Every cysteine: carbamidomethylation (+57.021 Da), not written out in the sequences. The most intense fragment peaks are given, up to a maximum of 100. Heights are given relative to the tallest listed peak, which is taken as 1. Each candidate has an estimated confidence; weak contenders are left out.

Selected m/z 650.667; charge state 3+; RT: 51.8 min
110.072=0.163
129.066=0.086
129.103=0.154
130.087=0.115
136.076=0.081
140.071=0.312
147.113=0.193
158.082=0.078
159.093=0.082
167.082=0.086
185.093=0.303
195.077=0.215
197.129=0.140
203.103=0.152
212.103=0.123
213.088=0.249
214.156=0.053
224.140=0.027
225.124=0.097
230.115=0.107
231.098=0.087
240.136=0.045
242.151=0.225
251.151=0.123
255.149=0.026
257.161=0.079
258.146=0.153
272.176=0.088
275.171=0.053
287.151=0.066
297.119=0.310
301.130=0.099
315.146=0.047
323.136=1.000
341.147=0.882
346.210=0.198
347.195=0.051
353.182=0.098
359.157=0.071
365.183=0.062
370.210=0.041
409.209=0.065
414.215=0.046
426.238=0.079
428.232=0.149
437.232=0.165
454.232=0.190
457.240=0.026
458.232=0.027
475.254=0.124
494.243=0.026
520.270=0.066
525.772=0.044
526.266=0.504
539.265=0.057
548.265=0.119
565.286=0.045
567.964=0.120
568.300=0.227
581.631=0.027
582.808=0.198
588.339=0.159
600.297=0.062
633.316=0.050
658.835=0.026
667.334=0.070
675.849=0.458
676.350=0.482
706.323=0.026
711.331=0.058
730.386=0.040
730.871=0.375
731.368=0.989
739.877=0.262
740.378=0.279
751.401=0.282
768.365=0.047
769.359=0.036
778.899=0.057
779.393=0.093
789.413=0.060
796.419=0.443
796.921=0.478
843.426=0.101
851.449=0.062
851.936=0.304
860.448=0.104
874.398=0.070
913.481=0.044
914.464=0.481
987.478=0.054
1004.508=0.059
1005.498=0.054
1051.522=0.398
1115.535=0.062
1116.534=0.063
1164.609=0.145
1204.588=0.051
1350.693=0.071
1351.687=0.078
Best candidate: ETQLQWLHYYLQ(deam)AQK
Match confidence: 0.99
Chemical formula: C91H132N22O26 | Monoisotopic mass: 1948.9683 Da | Intensity explained: 67% | From protein: Ethanolamine kinase 2 (ETNK2, Q9NVF9) | Protein positions: 303-317 | Species: Homo sapiens
Annotation:
147.113 → y1
275.171 → y2
346.210 → y3
475.254 → y4
588.339 → y5
751.401 → y6
914.464 → y7
1051.522 → y8
526.266 → y8^2
1164.609 → y9
582.808 → y9^2
1350.693 → y10
675.849 → y10^2
739.877 → y11^2
796.419 → y12^2
860.448 → y13^2
231.098 → b2
359.157 → b3
600.297 → b5
129.103 → y1-H2O
130.087 → y1-NH3
257.161 → y2-H2O
258.146 → y2-NH3
457.240 → y4-H2O
667.334 → y10-NH3^2
731.368 → y11-NH3^2
851.936 → y13-NH3^2
213.088 → b2-H2O
341.147 → b3-H2O
454.232 → b4-H2O
768.365 → b6-H2O
769.359 → b6-NH3
203.103 → a2
212.103 → internal-TQ-H2O
214.156 → internal-QL-CO
230.115 → internal-TQ
242.151 → internal-QL
251.151 → internal-LH
287.151 → internal-QW-CO
301.130 → internal-HY
315.146 → internal-QW
370.210 → internal-QLQ
414.215 → internal-LHY
428.232 → internal-LQW
437.232 → internal-WLH
565.286 → internal-QWLH
110.072 → Imm-H
136.076 → Imm-Y
159.093 → Imm-W
676.350 → y10^2 iso1
740.378 → y11^2 iso1
796.921 → y12^2 iso1
1351.687 → y10 iso1

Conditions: The material is from Homo sapiens. Proteins were subjected to digestion with trypsin. Frag. method: HCD.